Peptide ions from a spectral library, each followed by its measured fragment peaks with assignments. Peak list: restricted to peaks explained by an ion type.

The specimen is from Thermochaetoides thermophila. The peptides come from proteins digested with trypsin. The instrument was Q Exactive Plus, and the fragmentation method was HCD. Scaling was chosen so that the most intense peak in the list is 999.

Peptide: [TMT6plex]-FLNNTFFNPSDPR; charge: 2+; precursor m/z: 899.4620
120.080;37 F immonium,158.092;14 y1-NH3,
175.119;118 y1,230.169;138 intact tag,
254.160;19 y2-H2O,255.145;54 y2-NH3,
272.171;999 y2,349.243;28 a1,
377.237;64 b1,462.327;12 a2,
490.321;46 b2,571.281;10 y5,
604.364;44 b3,718.408;45 b4,
791.460;22 a5,801.442;12 b5-H2O,
819.456;70 b5,938.530;21 a6,
966.522;72 b6,1085.599;25 a7,
1113.590;90 b7,1199.637;22 a8,
1210.604;23 b8-NH3,1227.633;123 b8,
1308.600;12 y11,1421.674;14 y12,
1508.741;16 b11-H2O,1509.720;48 b11-NH3,
1526.747;139 b11
Estimated probability: 99%